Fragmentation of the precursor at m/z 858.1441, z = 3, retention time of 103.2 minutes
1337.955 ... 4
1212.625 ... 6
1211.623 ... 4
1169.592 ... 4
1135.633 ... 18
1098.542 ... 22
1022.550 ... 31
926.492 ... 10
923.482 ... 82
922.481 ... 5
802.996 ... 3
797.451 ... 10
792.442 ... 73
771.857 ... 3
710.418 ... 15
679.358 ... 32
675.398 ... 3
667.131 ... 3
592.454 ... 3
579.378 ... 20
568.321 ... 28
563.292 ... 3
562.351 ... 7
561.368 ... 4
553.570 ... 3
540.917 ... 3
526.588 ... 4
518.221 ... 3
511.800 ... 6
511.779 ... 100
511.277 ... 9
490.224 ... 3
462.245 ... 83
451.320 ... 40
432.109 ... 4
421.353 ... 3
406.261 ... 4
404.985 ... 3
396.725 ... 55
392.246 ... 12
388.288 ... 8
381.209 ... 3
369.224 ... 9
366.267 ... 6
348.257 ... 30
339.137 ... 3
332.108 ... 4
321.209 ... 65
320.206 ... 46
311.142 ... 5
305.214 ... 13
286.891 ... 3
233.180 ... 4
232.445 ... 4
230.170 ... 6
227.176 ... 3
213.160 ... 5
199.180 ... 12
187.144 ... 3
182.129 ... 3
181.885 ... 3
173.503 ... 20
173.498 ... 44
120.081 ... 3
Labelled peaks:
451.320 → y1+
579.378 → y2+
710.418 → y3+
797.451 → y4+
926.492 → y5+
1098.542 → y7+
1211.623 → y8+
406.261 → b1+
679.358 → b4+
792.442 → b5+
923.482 → b6+
1022.550 → b7+
1135.633 → b8+
561.368 → y2-H2O+
562.351 → y2-NH3+
332.108 → int. DES
305.214 → intact tag
Candidate sequences:
1) (tmtpro)-TASDLMVLLLLGDESMQK(tmtpro) (prob. 0.99)
Modified residues: a TMTpro tag on the N-terminus and a TMTpro tag on K18 | Formula: C100[13C]14H196N22[15N]4O35S2 | Calculated monoisotopic mass: 2571.4149 Da | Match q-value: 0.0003 | Organism: Rattus norvegicus | Residues whose order the peaks leave open: A2-D4, G12-D13

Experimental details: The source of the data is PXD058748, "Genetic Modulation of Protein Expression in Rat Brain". Sample from Rattus norvegicus. Digestion of the proteins employed trypsin. Spectra were acquired by HCD fragmentation; the instrument was Orbitrap Fusion.